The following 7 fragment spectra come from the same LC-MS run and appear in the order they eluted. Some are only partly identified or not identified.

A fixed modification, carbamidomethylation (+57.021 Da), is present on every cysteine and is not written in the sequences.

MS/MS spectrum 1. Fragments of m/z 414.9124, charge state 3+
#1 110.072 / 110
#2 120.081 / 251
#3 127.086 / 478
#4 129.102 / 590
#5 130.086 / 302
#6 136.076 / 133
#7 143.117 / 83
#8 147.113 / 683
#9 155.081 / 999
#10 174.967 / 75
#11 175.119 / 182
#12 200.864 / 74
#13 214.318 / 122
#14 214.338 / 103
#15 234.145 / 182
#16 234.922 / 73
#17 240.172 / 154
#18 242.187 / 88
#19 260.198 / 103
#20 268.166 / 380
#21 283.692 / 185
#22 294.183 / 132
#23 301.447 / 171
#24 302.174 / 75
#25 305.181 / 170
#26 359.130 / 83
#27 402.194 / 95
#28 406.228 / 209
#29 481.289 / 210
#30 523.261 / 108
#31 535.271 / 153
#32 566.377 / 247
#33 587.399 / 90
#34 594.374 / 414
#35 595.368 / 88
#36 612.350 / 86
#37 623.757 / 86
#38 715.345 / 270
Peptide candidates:
#1 IRGPGLIETASK via the M+1 peak - firm
Peaks accounted for:
- 127.086: b2-NH3++
- 129.102: y1-H2O
- 130.086: y1-NH3
- 147.113: y1
- 234.145: y2
- 268.166: int. PGL
- 305.181: y3
- 406.228: y4
- 481.289: b5
- 535.271: y5
- 566.377: a6
- 594.374: b6

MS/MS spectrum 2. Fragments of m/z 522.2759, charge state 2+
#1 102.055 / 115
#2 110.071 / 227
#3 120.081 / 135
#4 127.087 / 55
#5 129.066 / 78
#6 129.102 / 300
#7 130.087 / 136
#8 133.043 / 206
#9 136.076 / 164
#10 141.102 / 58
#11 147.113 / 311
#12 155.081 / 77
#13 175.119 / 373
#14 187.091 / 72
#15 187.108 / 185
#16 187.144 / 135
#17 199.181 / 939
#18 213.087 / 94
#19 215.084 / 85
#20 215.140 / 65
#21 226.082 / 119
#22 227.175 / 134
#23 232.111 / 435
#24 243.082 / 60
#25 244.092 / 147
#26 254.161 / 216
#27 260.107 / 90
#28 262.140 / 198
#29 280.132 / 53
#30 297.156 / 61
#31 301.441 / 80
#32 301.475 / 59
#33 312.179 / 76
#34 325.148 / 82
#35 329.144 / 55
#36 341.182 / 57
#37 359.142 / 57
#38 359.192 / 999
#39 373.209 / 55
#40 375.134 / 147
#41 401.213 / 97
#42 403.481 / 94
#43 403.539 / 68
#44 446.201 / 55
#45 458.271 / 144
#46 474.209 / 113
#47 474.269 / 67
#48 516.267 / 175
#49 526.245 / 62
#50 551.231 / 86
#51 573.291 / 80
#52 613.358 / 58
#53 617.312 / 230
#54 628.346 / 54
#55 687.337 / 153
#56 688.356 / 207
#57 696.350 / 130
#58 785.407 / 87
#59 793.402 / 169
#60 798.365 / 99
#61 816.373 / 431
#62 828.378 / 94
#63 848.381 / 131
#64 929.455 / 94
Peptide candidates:
#1 LIENVDPDK via the M+1 peak - firm
Peaks accounted for:
- 102.055: immonium E
- 129.102: y1-H2O
- 130.087: y1-NH3
- 147.113: y1
- 199.181: a2
- 227.175: b2
- 262.140: y2
- 329.144: int. NVD
- 341.182: y3-H2O
- 359.192: y3
- 573.291: y5
- 687.337: y6
- 798.365: y7-H2O
- 816.373: y7
- 929.455: y8

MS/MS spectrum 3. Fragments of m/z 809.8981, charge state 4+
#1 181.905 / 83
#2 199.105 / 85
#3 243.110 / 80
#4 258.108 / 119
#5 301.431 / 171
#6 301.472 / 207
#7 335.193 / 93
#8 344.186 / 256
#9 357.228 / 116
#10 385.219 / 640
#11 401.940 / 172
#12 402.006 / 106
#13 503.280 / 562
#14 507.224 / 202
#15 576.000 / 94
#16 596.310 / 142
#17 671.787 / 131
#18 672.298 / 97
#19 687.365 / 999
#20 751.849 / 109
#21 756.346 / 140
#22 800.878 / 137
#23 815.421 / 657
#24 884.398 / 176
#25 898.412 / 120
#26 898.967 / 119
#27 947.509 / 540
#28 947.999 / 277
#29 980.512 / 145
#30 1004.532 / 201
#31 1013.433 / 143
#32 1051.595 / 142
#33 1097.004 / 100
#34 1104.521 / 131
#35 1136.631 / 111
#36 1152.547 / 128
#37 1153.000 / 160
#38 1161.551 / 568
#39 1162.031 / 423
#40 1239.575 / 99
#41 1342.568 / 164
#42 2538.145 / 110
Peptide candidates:
#1 RVEPGGCQESQNPSLRPSLDGGVGAPSPASTK via the M+1 peak - firm
Peaks accounted for:
- 258.108: int. QE
- 335.193: y3
- 344.186: y7++
- 357.228: a3
- 385.219: b3
- 503.280: y5
- 507.224: b9++
- 596.310: b6
- 671.787: b12++
- 687.365: y7
- 756.346: b7
- 815.421: y9
- 884.398: b8
- 898.412: b16++
- 898.967: y19++
- 947.509: y20++
- 1004.532: y21++
- 1013.433: b9
- 1104.521: b20++
- 1152.547: b22-H2O++
- 1161.551: b22++
- 1239.575: b24++
- 1342.568: b12

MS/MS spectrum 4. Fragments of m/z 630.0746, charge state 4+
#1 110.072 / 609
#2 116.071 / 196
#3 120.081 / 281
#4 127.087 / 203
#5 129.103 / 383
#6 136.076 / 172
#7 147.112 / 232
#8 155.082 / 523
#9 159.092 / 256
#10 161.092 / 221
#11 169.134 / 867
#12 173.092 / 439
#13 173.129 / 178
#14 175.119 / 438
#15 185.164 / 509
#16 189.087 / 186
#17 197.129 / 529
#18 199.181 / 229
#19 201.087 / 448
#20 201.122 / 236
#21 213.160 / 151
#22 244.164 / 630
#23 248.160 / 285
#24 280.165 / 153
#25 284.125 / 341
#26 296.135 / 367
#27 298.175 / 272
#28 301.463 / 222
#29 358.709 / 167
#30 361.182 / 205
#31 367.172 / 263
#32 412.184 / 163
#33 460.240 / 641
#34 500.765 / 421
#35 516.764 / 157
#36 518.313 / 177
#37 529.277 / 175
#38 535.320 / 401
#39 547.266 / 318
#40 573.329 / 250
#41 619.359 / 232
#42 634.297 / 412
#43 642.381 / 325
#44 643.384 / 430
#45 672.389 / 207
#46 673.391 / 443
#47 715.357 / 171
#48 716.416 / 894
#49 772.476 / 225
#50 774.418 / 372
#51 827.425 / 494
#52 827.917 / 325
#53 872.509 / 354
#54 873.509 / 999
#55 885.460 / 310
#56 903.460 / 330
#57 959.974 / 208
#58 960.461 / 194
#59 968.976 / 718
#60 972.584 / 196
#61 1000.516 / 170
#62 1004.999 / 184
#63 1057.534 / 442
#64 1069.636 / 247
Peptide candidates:
#1 LVASHAPGEPQLRPEGELSWADR via the M+2 peak - good
Peaks accounted for:
- 110.072: immonium H
- 159.092: immonium W
- 175.119: y1
- 185.164: a2
- 213.160: b2
- 284.125: int. PGE
- 296.135: int. ASH
- 361.182: y3
- 367.172: int. ASHA
- 412.184: int. GEPQ
- 547.266: y4
- 634.297: y5
- 827.425: y14++
- 959.974: y17-H2O++
- 960.461: y17-NH3++
- 968.976: y17++

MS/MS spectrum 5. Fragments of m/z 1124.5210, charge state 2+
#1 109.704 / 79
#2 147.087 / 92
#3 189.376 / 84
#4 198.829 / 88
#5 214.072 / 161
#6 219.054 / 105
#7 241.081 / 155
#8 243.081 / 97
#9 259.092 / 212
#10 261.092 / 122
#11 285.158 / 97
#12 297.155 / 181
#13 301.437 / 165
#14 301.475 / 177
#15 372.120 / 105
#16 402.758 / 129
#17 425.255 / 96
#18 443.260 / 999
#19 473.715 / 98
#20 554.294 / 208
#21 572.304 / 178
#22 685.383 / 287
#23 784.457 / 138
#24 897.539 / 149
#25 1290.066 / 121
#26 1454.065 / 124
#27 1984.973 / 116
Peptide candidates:
#1 EMEEESTDDNGILVLEPAQK via the M+1 peak - good
Peaks accounted for:
- 241.081: int. EE-H2O
- 243.081: b2-H2O
- 259.092: int. EE
- 261.092: b2
- 297.155: int. PAQ
- 372.120: b3-H2O
- 443.260: y4
- 554.294: y5-H2O
- 572.304: y5
- 685.383: y6
- 784.457: y7
- 897.539: y8

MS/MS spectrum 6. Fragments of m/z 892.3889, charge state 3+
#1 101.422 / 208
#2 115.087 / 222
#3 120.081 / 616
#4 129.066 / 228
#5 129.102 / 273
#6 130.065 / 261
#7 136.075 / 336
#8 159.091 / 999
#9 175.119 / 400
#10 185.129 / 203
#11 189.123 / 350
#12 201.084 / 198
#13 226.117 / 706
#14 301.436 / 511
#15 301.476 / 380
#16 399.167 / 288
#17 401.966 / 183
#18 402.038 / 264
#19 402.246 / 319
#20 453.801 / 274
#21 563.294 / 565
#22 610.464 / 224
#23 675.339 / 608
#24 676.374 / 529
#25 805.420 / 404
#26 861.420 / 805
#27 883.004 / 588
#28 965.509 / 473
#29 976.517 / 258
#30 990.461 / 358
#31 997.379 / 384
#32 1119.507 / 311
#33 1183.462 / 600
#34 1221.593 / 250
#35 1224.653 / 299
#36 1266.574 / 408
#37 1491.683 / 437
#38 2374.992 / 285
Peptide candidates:
#1 ANHGPGMSMNWPQFEEWSADLNR via the M+1 peak - good
Peaks accounted for:
- 120.081: immonium F
- 159.091: immonium W
- 175.119: y1
- 226.117: int. PQ
- 402.246: y3
- 675.339: y6
- 861.420: y7
- 990.461: y8
- 1119.507: y9
- 1266.574: y10
- 1491.683: y12

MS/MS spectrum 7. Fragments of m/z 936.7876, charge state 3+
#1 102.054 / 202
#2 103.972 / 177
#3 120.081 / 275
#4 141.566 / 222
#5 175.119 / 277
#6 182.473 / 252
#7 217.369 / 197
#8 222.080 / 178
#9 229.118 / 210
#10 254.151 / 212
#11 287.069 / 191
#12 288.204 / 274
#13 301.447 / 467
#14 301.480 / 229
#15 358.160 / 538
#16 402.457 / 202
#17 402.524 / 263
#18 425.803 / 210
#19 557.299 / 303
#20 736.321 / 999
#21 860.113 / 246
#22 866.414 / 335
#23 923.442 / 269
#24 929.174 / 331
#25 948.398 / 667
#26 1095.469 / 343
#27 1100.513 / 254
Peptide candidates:
#1 DLEVLAEIASSPAGQTDDAGPPDGPDLR via the M+2 peak - tentative
Peaks accounted for:
- 102.054: immonium E
- 175.119: y1
- 229.118: b2
- 288.204: y2
- 358.160: b3
- 557.299: y5
- 923.442: y9

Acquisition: Organism of origin: Sus scrofa domesticus. The protein sample was treated with trypsin for digestion. MS/MS on Q Exactive HF, fragmentation by HCD.